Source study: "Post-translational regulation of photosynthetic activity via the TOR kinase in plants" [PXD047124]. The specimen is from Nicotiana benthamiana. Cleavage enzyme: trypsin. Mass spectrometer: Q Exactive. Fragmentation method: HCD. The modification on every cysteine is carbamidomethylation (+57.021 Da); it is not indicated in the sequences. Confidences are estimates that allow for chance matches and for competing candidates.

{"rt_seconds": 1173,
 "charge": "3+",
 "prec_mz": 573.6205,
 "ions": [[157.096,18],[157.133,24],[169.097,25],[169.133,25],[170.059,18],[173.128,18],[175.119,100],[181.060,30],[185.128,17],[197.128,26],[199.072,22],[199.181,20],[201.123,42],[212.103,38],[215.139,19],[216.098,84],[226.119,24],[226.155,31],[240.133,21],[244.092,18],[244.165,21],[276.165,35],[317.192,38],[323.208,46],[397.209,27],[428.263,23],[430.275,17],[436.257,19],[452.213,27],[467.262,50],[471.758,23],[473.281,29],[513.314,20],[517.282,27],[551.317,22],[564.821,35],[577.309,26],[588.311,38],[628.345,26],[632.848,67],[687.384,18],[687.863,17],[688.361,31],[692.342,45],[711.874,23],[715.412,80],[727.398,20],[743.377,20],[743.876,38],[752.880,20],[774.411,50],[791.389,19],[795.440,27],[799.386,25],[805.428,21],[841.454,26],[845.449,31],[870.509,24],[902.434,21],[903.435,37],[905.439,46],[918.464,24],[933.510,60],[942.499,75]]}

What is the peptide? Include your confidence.
SQQDINKNVDM(ox)IAAR
Estimated confidence: near certain, 99%

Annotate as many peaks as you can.
y1 175.119, b2 216.098, y8 905.439, y6 692.342, y3 317.192, y13-NH3²⁺ 743.876, y12²⁺ 688.361, y9²⁺ 517.282, y8-CH4SO 841.454, y5 577.309, y6-CH4SO 628.345, b2-NH3 199.072, y13-H2O²⁺ 743.377, y5-CH4SO 513.314, y4 430.275